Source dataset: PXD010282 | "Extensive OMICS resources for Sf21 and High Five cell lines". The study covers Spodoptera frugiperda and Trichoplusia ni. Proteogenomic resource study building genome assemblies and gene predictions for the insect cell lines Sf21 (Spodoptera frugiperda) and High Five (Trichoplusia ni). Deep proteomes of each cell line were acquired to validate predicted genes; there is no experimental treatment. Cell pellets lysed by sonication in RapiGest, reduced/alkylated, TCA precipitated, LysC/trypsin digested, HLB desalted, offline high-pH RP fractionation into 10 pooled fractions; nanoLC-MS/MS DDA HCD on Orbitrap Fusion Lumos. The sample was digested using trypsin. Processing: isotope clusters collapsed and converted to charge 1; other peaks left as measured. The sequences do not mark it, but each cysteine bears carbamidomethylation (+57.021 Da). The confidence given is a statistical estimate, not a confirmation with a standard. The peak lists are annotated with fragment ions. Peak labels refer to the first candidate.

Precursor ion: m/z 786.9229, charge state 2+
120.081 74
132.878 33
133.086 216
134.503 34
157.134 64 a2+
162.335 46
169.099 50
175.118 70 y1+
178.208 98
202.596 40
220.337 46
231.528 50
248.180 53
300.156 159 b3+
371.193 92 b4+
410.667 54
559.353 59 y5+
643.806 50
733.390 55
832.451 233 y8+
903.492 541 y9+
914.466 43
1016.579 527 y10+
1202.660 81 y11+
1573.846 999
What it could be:
1. ALDAWLASADSLLAR: confident
Theoretical neutral mass: 1571.8308 Da
Backbone bonds with an ion: 7 of 14
Measured neutral mass: 1571.831 Da
Order not shown by the fragments: A1-D3, S8-D10, S11-A14